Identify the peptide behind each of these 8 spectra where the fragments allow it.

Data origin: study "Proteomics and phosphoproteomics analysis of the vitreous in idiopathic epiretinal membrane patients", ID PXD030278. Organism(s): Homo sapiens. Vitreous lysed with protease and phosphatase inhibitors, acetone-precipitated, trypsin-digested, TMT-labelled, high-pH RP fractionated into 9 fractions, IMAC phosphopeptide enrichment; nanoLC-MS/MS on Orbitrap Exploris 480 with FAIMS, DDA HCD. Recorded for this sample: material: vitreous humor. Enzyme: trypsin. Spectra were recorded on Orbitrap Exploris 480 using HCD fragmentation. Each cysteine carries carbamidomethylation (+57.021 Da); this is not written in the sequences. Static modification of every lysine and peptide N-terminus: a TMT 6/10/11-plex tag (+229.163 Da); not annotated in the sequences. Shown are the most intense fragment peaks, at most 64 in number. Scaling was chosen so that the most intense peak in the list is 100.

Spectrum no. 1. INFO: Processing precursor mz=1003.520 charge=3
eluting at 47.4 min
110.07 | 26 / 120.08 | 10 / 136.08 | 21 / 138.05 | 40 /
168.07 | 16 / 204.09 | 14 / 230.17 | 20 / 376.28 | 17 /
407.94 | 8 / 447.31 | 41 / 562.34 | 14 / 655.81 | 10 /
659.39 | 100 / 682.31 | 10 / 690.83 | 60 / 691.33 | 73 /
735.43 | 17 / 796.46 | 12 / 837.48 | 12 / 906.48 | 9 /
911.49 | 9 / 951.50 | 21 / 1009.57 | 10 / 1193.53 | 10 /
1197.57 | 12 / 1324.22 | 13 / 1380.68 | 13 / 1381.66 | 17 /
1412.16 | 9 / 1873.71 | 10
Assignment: GISTFTDEDNAMYLLVVNHPDAK
Confidence: probable
Alternative assignments: none close
Matched intensity: 47%
Backbone bonds with an ion: 8 of 22
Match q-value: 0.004
Organism: Homo sapiens
Precursor neutral mass: 3007.538 Da
Peptide ends: one end was not made by the enzyme
Peak assignments:
- 110.07: imm(H)
- 120.08: imm(F)
- 136.08: imm(Y)
- 230.17: whole tag
- 376.28: y1
- 447.31: y2
- 562.34: y3
- 659.39: y4
- 735.43: b5
- 796.46: y5
- 951.50: b7
- 1009.57: y7

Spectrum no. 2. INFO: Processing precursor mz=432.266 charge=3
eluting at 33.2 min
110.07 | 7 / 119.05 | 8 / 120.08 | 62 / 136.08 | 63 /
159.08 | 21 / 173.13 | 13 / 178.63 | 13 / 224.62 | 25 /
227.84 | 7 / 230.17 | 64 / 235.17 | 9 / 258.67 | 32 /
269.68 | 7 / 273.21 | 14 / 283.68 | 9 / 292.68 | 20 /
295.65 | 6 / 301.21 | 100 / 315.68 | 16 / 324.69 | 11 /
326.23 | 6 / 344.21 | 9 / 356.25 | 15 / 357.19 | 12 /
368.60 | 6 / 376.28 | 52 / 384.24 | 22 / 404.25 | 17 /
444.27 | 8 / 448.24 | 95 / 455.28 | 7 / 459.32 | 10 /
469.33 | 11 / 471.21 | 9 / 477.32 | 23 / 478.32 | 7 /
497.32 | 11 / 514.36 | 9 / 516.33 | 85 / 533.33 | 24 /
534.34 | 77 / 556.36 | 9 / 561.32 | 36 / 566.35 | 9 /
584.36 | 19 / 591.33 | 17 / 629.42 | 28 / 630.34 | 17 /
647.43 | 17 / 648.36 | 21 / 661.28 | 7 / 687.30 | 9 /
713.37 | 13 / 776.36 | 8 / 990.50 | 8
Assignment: AM(ox)LSLGTK
Confidence: secure
Alternative assignments: none close
Matched intensity: 61%
Backbone bonds with an ion: 7 of 7
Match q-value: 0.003
Precursor neutral mass: 1293.776 Da
Peptide ends: one end was not made by the enzyme
Peak assignments:
- 159.08: int GT
- 230.17: whole tag
- 258.67: y3-H2O++
- 273.21: a1
- 301.21: b1
- 376.28: y1
- 384.24: b2-CH4SO
- 448.24: b2
- 459.32: y2-H2O
- 477.32: y2
- 516.33: y3-H2O
- 533.33: a3
- 534.34: y3
- 561.32: b3
- 584.36: b4-CH4SO
- 629.42: y4-H2O
- 630.34: b4-H2O
- 647.43: y4
- 648.36: b4

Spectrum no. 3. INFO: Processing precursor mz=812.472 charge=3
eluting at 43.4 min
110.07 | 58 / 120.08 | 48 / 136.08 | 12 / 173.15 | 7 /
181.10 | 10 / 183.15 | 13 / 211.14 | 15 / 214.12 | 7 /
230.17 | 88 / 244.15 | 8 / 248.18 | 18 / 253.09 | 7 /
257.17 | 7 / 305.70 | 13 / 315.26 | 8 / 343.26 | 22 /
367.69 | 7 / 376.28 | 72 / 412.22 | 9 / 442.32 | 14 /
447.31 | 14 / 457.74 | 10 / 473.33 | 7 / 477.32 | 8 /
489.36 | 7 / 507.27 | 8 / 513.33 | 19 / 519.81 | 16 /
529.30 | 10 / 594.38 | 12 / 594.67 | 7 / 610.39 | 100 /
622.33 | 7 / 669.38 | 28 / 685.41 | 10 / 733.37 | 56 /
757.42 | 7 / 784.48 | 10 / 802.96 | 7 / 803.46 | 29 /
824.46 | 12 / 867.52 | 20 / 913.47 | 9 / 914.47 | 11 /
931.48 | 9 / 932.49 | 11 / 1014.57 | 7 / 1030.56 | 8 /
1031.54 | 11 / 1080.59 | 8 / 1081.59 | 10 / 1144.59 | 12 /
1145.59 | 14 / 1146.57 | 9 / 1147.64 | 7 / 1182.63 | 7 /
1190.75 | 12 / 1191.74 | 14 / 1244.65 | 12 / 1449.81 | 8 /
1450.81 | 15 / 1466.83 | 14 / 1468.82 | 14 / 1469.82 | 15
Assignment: GIM(ox)ADPTVNVPLLGTVPHK at M+2
Confidence: secure
Alternative assignments: none close
Matched intensity: 54%
Backbone bonds with an ion: 9 of 18
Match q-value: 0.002
Organism: Homo sapiens
Precursor neutral mass: 2434.394 Da (M+2 peak)
Peak assignments:
- 110.07: imm(H)
- 230.17: whole tag
- 257.17: y2++
- 305.70: y3++
- 376.28: y1
- 412.22: int PTVN
- 513.33: y2
- 529.30: b3-H2O
- 610.39: y3
- 669.38: b5-CH4SO
- 733.37: b5
- 867.52: y6
- 913.47: b7-H2O
- 914.47: b7-H2O iso1
- 931.48: b7
- 932.49: b7 iso1
- 1030.56: b8
- 1080.59: b9-CH4SO
- 1081.59: b9-CH4SO iso1
- 1144.59: b9
- 1145.59: b9 iso1
- 1190.75: y9

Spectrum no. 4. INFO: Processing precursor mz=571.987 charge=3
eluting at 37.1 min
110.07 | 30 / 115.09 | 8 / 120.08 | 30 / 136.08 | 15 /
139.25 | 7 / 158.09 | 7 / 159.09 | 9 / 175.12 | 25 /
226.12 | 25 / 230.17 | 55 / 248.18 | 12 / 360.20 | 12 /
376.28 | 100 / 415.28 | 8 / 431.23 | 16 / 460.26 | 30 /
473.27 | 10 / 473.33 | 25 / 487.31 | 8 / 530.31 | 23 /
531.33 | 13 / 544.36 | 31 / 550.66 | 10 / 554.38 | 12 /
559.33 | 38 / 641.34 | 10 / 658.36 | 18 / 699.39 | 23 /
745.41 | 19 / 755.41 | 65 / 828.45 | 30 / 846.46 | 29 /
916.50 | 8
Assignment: TEVWTLPQVAGQR
Confidence: secure
Alternative assignments: none close
Matched intensity: 56%
Backbone bonds with an ion: 10 of 12
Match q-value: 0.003
Organism: Homo sapiens
Precursor neutral mass: 1712.939 Da
Peptide ends: one end was not made by the enzyme
Peak assignments:
- 158.09: y1-NH3
- 159.09: imm(W)
- 175.12: y1
- 226.12: int PQ
- 230.17: whole tag
- 360.20: y3
- 431.23: y4
- 460.26: b2
- 530.31: y5
- 531.33: a3
- 559.33: b3
- 641.34: y6-NH3
- 658.36: y6
- 745.41: b4
- 755.41: y7
- 828.45: b5-H2O
- 846.46: b5

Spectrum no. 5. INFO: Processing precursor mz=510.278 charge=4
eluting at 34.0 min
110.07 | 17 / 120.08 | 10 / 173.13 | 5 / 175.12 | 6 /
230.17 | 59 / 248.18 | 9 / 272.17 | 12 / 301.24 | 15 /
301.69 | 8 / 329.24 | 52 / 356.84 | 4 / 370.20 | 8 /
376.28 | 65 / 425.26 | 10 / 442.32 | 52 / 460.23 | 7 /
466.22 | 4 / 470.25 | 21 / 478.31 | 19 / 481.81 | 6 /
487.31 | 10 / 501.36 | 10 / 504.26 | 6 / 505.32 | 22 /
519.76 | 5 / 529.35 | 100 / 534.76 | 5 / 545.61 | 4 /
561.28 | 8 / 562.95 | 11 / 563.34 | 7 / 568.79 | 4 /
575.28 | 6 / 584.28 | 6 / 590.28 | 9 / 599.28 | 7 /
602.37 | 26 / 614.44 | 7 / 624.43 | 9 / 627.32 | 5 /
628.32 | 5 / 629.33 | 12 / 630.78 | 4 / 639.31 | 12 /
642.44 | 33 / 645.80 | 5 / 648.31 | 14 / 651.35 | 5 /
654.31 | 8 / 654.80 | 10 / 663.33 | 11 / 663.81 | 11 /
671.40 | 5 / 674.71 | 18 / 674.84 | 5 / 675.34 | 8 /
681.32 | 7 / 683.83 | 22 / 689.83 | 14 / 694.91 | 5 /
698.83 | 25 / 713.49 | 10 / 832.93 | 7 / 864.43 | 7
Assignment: VLSLAQEQVGGSPEK with a calcium ion in place of two protons (+37.947 Da) (unlocalised)
Confidence: probable
Alternative assignments: none close
Precursor neutral mass: 2037.083 Da
Peak assignments:
- 230.17: whole tag
- 301.24: a1
- 301.69: y3++
- 329.24: b1
- 376.28: y1
- 442.32: b2
- 487.31: y2-H2O
- 501.36: a3
- 505.32: y2
- 529.35: b3
- 590.28: y9-H2O++
- 599.28: y9++
- 602.37: y3
- 614.44: a4
- 624.43: b4-H2O
- 642.44: b4
- 654.31: y10-H2O++
- 654.80: y10-NH3++
- 671.40: y4-H2O
- 689.83: y11-H2O++
- 698.83: y11++

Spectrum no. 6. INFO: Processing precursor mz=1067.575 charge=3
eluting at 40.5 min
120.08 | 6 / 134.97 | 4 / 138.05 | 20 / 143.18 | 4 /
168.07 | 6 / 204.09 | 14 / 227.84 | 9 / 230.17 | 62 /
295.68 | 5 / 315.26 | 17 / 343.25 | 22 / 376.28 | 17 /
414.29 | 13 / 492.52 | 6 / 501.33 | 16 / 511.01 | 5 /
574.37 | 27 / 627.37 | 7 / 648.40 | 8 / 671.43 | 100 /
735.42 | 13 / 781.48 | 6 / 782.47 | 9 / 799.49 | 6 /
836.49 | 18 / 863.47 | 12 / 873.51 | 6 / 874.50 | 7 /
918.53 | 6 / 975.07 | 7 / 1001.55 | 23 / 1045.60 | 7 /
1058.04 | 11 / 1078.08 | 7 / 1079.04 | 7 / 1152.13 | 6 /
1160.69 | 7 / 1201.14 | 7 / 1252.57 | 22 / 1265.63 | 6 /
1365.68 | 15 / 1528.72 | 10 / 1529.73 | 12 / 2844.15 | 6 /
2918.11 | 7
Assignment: IASFSQNCDIYPGKDFVQPPTK at M+1
Confidence: secure
Alternative assignments: none close
Matched intensity: 72%
Backbone bonds with an ion: 14 of 21
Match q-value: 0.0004
Organism: Homo sapiens
Precursor neutral mass: 3199.703 Da (M+1 peak)
Peak assignments:
- 120.08: imm(F)
- 230.17: whole tag
- 315.26: a1
- 343.25: b1
- 376.28: y1
- 414.29: b2
- 501.33: b3
- 574.37: y3
- 627.37: int PGKD
- 648.40: b4
- 671.43: y4
- 735.42: b5
- 781.48: y5-H2O
- 782.47: y5-NH3
- 799.49: y5
- 836.49: y11++
- 863.47: b6
- 873.51: int PGKDFV
- 1045.60: y7
- 1201.14: b17++
- 1252.57: b9
- 1365.68: b10
- 1528.72: b11
- 1529.73: b11 iso1

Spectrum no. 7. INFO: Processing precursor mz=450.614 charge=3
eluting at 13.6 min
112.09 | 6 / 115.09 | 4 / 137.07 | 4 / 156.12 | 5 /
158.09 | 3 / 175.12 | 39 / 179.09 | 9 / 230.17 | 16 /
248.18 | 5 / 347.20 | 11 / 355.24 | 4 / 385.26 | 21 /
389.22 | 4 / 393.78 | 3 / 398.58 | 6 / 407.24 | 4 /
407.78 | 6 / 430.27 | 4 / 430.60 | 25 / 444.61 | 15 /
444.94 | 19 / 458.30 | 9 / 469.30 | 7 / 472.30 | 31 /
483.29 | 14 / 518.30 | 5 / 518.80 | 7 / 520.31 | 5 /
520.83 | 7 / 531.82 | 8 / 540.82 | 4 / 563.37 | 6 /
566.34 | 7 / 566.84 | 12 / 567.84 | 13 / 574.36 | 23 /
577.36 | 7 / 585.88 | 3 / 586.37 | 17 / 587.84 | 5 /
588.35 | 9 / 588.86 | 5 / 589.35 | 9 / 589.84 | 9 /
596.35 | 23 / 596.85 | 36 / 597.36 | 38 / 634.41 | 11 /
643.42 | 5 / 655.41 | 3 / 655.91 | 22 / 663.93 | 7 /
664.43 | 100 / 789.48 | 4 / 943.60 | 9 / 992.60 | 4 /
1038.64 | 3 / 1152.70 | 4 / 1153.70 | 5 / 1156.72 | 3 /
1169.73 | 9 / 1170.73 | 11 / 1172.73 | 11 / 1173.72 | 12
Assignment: QKVEPLR with a sodium ion in place of a proton (+21.982 Da) (unlocalised)
Confidence: probable
Alternative assignments: none close
Organism: Homo sapiens
Precursor neutral mass: 1348.820 Da
Peak assignments:
- 112.09: imm(R-NH3)
- 158.09: y1-NH3
- 175.12: y1
- 230.17: whole tag
- 385.26: y3
- 407.78: b3++
- 444.61: precursor-H2O+++
- 444.94: precursor-NH3+++
- 483.29: b4++
- 531.82: b5++
- 992.60: y6

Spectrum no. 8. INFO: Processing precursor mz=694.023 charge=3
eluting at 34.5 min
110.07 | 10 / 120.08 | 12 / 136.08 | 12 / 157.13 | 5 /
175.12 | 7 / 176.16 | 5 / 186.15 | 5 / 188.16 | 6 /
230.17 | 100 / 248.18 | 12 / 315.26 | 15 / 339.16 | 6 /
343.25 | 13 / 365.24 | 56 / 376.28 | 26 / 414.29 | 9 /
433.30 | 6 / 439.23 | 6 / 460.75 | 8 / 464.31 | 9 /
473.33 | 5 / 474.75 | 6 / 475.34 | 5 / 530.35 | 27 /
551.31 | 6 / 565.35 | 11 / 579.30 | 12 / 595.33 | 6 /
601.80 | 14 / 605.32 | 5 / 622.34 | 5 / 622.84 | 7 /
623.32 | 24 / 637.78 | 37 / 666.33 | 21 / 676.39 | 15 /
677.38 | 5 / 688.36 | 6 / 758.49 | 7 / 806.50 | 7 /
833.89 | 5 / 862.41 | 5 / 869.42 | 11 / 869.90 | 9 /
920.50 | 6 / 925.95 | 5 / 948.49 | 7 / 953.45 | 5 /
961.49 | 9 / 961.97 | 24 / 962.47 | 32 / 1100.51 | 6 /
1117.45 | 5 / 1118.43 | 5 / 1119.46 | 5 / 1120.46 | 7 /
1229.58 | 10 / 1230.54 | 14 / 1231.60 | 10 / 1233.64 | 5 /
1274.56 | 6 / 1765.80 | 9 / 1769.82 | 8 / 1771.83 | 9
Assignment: IASFSQNCDIYPGK, carrying a sodium ion in place of a proton (+21.982 Da) at an undetermined site
Confidence: uncertain
Alternative assignments: none close
Precursor neutral mass: 2079.047 Da
Peak assignments:
- 120.08: imm(F)
- 136.08: imm(Y)
- 230.17: whole tag
- 315.26: a1
- 343.25: b1
- 376.28: y1
- 414.29: b2
- 433.30: y2
- 473.33: a3
- 530.35: y3
- 676.39: y4-NH3
- 806.50: y5
- 833.89: y12++
- 869.42: y13++
- 1274.56: b9